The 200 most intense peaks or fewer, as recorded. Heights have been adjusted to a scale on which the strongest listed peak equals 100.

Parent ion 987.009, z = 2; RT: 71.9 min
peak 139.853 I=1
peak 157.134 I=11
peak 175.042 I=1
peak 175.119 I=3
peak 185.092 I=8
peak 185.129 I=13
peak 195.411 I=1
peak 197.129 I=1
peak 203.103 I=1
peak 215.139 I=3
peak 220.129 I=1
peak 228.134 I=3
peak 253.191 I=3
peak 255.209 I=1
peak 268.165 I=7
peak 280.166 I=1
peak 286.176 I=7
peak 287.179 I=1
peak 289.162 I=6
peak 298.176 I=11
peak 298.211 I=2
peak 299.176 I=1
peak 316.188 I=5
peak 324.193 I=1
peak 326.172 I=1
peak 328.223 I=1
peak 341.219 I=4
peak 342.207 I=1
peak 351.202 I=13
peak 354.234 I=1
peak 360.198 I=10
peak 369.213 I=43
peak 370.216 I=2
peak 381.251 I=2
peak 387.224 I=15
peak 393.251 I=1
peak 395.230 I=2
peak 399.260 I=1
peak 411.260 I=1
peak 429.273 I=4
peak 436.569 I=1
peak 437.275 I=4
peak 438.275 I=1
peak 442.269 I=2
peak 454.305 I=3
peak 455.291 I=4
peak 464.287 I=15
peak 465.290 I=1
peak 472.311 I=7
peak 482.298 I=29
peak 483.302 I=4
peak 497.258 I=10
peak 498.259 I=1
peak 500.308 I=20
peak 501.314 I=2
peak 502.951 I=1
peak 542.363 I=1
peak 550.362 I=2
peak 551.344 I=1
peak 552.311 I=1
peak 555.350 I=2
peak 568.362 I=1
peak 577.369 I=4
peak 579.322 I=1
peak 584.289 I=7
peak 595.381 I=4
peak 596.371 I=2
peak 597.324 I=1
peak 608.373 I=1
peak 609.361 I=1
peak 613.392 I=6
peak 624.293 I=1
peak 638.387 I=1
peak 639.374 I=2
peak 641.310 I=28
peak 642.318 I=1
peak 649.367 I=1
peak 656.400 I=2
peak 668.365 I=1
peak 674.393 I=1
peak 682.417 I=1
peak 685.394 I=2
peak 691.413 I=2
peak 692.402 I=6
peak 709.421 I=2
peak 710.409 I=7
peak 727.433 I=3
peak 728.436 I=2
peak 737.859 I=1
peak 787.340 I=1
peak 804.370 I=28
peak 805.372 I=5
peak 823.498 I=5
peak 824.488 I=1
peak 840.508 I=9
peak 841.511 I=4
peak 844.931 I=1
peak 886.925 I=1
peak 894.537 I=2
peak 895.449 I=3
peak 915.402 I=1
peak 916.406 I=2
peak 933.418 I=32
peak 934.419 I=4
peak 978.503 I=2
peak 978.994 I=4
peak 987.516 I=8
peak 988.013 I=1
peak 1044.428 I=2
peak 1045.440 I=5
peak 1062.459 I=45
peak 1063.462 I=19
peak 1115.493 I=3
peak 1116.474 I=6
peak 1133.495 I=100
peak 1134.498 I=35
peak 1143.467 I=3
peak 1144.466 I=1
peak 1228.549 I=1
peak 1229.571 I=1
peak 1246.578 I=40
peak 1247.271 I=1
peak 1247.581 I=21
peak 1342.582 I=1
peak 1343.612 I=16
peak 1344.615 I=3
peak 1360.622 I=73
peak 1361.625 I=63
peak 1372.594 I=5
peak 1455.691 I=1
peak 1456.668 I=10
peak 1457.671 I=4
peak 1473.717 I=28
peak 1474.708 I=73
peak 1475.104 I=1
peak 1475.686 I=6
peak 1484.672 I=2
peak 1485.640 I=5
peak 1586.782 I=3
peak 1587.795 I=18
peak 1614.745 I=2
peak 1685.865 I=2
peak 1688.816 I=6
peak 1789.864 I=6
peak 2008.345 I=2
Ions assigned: y(1)+ = 175.119, y(2)+ = 289.162, y(3)+ = 360.198, y(4)+ = 497.258, y(5)+ = 584.289, y(6)+ = 641.310, y(7)+ = 804.370, y(8)+ = 933.418, y(9)+ = 1062.459, y(10)+ = 1133.495, y(11)+ = 1246.578, y(12)+ = 1360.622, y(13)+ = 1473.717, y(14)+ = 1586.782, b(2)+ = 185.129, b(3)+ = 286.176, b(4)+ = 387.224, b(5)+ = 500.308, b(6)+ = 613.392, b(7)+ = 727.433, b(8)+ = 840.508, y(7)-NH3+ = 787.340, y(8)-H2O+ = 915.402, y(9)-NH3+ = 1045.440, y(10)-H2O+ = 1115.493, y(10)-NH3+ = 1116.474, y(13)-H2O+ = 1455.691, y(13)-NH3+ = 1456.668, b(3)-H2O+ = 268.165, b(4)-H2O+ = 369.213, b(5)-H2O+ = 482.298, b(6)-H2O+ = 595.381, b(7)-H2O+ = 709.421, b(7)-NH3+ = 710.409, b(8)-NH3+ = 823.498, b(9)-NH3+ = 894.537, a(2)+ = 157.134, a(5)+ = 472.311, parent-NH3++ = 978.503, int TT-H2O = 185.092, int IT-H2O = 197.129, int TT = 203.103, int IT = 215.139, int LN = 228.134, int ITT-H2O = 298.176, int ITT = 316.188, int TLL = 328.223, int LLN = 341.219, int ITTL = 429.273, int TLLN = 442.269, int LLNL = 454.305, b(3)+ isotope = 287.179, int ITT-H2O isotope = 299.176, b(4)-H2O+ isotope = 370.216, b(5)-H2O+ isotope = 483.302, y(4)+ isotope = 498.259, b(5)+ isotope = 501.314, y(6)+ isotope = 642.318, b(7)+ isotope = 728.436, y(7)+ isotope = 805.372, b(8)+ isotope = 841.511, y(8)+ isotope = 934.419, y(9)+ isotope = 1063.462, y(10)+ isotope = 1134.498, y(11)+ isotope = 1247.581, y(12)+ isotope = 1361.625, y(13)-NH3+ isotope = 1457.671
Putative IDs:
- AITTLLNLAEEYGSHANR (confidence 99%)
Backbone bonds with an ion: 16 of 17 | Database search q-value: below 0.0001 | Protein match: DNA ligase (SMACR_00082, A0A8S8ZKB7) | Location: 335-352 | Residues whose order the peaks leave open: A1-I2

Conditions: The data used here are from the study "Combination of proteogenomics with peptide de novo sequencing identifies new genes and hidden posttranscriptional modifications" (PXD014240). Material from Sordaria macrospora was analysed. Sample conditions: strain: R19027 (wild type); genotype: wild type; genome: PRJNA391581; material: mycelium; time: 7 days; medium: BMM liquid medium; method: trypsin digestion, pH 8. The digestion used trypsin.